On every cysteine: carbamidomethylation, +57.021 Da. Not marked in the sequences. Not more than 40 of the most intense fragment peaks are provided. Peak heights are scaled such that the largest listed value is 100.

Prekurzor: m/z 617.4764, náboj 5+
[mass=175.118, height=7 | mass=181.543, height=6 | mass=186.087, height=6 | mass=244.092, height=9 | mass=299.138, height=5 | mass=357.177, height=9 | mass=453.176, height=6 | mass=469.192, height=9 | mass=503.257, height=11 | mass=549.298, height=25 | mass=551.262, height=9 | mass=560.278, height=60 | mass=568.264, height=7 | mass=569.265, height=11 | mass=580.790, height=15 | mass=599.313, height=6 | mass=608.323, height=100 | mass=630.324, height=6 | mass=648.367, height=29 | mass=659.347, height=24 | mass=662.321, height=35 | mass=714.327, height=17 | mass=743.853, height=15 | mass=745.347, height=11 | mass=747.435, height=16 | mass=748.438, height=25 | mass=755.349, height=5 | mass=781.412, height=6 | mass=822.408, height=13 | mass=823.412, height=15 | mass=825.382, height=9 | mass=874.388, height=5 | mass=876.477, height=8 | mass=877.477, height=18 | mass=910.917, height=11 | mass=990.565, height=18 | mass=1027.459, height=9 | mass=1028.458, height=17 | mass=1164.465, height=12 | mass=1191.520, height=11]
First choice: KVCYYYDGDVGNYYYGQGHPM[+15.9949]KPHR 0.90
PTMs: oxidation on M21; Chemical formula: C139H191N37O40S2; Monoisotopic mass: 3082.3490 Da; Intensity explained: 25%; Cleavages seen: 10 of 24; From protein: Histone deacetylase 1 (HDAC1, Q13547)
Marked peaks: 175.118 y1, 781.412 y6, 580.790 y10++, 662.321 y11++, 743.853 y12++, 825.382 y13++, 910.917 y15++, 551.262 b4, 714.327 b5, 1164.465 b9, 630.324 y11-CH4SO++, 1028.458 parent+++

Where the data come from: Origin (species): Homo sapiens. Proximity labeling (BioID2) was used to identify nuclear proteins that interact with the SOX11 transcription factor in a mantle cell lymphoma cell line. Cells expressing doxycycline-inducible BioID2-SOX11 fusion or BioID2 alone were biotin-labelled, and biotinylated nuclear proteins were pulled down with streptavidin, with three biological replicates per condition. Conditions of this sample: strain: JVM2; material: nuclear protein extract; genotype: BioID2-SOX11 fusion; treatment: doxycycline 0.1 ug/mL and biotin 50 uM; time: 24 h; extract: streptavidin pull-down of biotinylated proteins. Proteins were subjected to digestion with trypsin. Data were collected with HCD fragmentation on Orbitrap Fusion Lumos.